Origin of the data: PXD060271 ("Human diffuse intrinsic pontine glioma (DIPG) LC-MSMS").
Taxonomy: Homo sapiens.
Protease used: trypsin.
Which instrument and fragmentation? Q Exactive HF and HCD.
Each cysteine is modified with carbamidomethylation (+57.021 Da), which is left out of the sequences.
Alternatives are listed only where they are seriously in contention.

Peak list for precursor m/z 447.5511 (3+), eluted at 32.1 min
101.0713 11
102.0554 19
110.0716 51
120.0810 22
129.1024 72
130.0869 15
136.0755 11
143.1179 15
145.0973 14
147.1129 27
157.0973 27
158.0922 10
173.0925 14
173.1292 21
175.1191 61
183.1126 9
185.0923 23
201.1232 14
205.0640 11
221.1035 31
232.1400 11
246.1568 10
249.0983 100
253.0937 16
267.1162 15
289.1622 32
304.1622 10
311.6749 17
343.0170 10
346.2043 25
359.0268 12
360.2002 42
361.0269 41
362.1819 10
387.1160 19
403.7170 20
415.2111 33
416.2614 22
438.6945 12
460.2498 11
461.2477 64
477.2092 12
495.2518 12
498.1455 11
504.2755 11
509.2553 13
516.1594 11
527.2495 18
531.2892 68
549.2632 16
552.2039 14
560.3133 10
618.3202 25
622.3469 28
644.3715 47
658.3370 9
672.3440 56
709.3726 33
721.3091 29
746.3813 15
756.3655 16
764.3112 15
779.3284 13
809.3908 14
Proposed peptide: ISSPM(ox)HPSAGGQR
Reliability: 0.99
PTMs: oxidation on M5
Calculated monoisotopic mass: 1339.6303 Da
Cleavages seen: 5 of 12
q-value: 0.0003
Source protein: Transcription elongation factor SPT5 (SUPT5H, O00267)
Location: 669-681
Species: Homo sapiens
Stretches of unproven order: I1-S2, P4-H6, P7-G10, G11-Q12
Fragment assignments: imm(Q) = 101.0713, imm(H) = 110.0716, y1-NH3 = 158.0922, a2 = 173.1292, y1 = 175.1191, b2-H2O = 183.1126, b2 = 201.1232, y3 = 360.2002, y10-CH4SO++ = 495.2518, y10++ = 527.2495, y7 = 672.3440